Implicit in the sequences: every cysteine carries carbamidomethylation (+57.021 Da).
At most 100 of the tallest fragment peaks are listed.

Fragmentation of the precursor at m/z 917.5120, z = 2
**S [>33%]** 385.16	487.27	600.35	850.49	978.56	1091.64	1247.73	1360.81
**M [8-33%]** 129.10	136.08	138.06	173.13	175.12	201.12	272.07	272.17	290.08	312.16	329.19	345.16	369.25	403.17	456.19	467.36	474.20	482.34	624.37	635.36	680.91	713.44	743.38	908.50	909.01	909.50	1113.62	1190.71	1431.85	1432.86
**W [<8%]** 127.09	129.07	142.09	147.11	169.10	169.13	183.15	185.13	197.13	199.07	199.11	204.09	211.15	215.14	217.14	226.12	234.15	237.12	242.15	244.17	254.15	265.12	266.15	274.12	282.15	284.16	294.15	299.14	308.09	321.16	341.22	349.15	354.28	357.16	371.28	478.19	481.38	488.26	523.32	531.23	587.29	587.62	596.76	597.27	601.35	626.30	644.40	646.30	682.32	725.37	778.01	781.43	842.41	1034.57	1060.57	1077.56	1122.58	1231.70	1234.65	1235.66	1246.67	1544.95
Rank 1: ECLALGVLQHILGTGPR
Posterior probability: 99%
Formula: C80H136N24O23S; Intensity explained: 64%; Bond coverage: 14 of 16; Source protein: Putative cytochrome b-c1 complex subunit 2 mitochondrial-like protein (A0A4D5S0W0); Position in protein: 284-300; Organism: Ixodes scapularis; Measured neutral mass: 1833.009 Da; Residues whose order the peaks leave open: E1-C2, G13-T14
Assignments:
ion	m/z
y1	175.12
LA internal	185.13
LQ internal	242.15
b2-H2O	272.07
y2	272.17
CL internal	274.12
b2	290.08
y3	329.19
VLQ internal	341.22
CLA internal	345.16
b3-H2O	385.16
b3	403.17
b4-H2O	456.19
b4	474.20
y5	487.27
b5	587.29
y6	600.35
y12++	624.37
b6-H2O	626.30
y13++	680.91
y7	713.44
b7-H2O	725.37
b7	743.38
y8	850.49
precursor-H2O++	908.50
precursor-NH3++	909.01
y9	978.56
y10	1091.64
y11	1190.71
y12	1247.73
y13	1360.81
y14	1431.85
y14 M+1	1432.86
y15	1544.95

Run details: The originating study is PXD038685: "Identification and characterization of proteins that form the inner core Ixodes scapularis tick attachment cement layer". The study's record names Ixodes scapularis and Oryctolagus cuniculus. Recorded for this sample: extract: urea protein extract, trypsin digest. Digest: trypsin. Measured on Q Exactive HF.